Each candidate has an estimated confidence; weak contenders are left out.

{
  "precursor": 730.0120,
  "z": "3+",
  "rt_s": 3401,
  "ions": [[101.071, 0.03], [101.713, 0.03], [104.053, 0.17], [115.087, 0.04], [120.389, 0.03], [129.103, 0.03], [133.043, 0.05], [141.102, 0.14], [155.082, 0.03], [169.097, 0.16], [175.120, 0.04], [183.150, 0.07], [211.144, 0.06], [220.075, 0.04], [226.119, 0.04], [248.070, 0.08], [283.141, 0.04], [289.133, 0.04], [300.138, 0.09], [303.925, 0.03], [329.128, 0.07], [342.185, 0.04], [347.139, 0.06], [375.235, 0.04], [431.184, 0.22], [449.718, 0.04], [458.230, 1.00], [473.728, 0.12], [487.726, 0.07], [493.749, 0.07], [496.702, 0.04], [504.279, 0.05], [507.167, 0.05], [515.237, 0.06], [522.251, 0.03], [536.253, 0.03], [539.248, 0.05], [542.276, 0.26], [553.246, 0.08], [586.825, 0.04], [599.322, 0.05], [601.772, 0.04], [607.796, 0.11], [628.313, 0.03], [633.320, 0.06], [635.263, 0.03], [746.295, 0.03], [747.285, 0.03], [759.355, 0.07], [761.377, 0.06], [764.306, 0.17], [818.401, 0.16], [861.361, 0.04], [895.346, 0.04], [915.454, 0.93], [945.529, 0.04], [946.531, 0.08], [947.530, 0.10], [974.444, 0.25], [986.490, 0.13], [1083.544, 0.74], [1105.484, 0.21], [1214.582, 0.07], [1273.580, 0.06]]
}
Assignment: C[Carbamidomethyl]SVC[Carbamidomethyl]KEPIMPAPGQEETVR
Probability correct: 99%
Chemical formula: C90H150N26O31S3 | Share of listed intensity explained: 87% | Cleavages seen: 16 of 18 | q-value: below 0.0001 | Protein match: Lipoma-preferred partner homolog (Lpp, Q8BFW7) | Residues: 537-555 | Precursor neutral mass: 2187.014 Da
Matched peaks:
| m/z | ion |
|---|---|
| 101.071 | Imm-Q |
| 104.053 | Imm-M |
| 133.043 | a(1) |
| 141.102 | int(PA-CO) |
| 155.082 | int(PG) |
| 169.097 | int(PA) |
| 175.120 | y(1) |
| 183.150 | int(PI-CO) |
| 211.144 | int(PI) |
| 220.075 | a(2) |
| 226.119 | int(APG) |
| 248.070 | b(2) |
| 283.141 | int(PGQ) |
| 289.133 | int(C[Carbamidomethyl]K) |
| 300.138 | int(MPA) |
| 329.128 | b(3)-H2O |
| 342.185 | int(PIM) |
| 347.139 | b(3) |
| 375.235 | y(3) |
| 431.184 | b(7)(2+) |
| 449.718 | y(8)-NH3(2+) |
| 458.230 | y(8)(2+) |
| 487.726 | b(8)(2+) |
| 493.749 | y(9)(2+) |
| 504.279 | y(4) |
| 507.167 | b(4) |
| 542.276 | y(10)(2+) |
| 553.246 | b(9)(2+) |
| 601.772 | b(10)(2+) |
| 607.796 | y(11)(2+) |
| 633.320 | y(5) |
| 635.263 | b(5) |
| 746.295 | b(6)-H2O |
| 747.285 | b(6)-NH3 |
| 761.377 | y(6) |
| 764.306 | b(6) |
| 818.401 | y(7) |
| 861.361 | b(7) |
| 915.454 | y(8) |
| 974.444 | b(8) |
| 986.490 | y(9) |
| 1083.544 | y(10) |
| 1105.484 | b(9) |
| 1214.582 | y(11) |
| 1273.580 | b(11) |

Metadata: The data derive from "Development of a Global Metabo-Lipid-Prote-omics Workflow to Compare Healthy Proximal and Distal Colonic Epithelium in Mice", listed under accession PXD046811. The sample was obtained from Mus musculus. The sample: genotype: wild type; health: healthy. Enzyme used for proteolysis: trypsin. Measured on Q Exactive HF-X (HCD).